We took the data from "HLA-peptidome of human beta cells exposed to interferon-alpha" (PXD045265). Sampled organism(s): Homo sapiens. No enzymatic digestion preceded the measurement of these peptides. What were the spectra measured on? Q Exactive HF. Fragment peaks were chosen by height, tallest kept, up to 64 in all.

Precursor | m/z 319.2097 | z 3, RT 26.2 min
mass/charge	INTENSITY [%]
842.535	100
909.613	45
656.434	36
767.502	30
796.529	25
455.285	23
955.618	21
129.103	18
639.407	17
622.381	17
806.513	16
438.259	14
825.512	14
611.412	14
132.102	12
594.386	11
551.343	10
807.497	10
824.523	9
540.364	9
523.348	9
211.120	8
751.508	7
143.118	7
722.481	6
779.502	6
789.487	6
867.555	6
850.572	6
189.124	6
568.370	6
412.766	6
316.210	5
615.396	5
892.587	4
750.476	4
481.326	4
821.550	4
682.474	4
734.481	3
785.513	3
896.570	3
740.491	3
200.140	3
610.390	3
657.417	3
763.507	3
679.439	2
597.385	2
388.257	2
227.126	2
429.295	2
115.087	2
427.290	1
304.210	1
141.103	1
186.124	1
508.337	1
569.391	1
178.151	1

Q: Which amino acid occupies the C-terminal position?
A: Leucine or isoleucine, symbol L/I.

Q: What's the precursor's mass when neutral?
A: The expression (m/z − 1.00728) × 3 evaluates to 954.607 Da.

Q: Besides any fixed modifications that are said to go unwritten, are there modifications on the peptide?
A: None.

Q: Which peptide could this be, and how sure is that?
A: ARARIAKGL
Confidence: almost certain, 99%

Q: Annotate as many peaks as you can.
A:
| m/z | ion |
|---|---|
| 132.102 | y1 |
| 189.124 | y2 |
| 211.120 | b2-NH3 |
| 388.257 | y4 |
| 412.766 | b8(2+) |
| 427.290 | a4 |
| 438.259 | b4-NH3 |
| 455.285 | b4 |
| 551.343 | b5-NH3 |
| 568.370 | b5 |
| 611.412 | a6 |
| 622.381 | b6-NH3 |
| 639.407 | b6 |
| 750.476 | b7-NH3 |
| 767.502 | b7 |
| 796.529 | a8 |
| 806.513 | b8-H2O |
| 807.497 | b8-NH3 |
| 824.523 | b8 |
| 867.555 | y8-NH3 |
| 955.618 | precursor |

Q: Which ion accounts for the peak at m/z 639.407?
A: That's b6 at m/z 639.407, in other words the first 6 residues (ARARIA), charge 1+.

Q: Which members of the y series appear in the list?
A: y1, y2 and y4.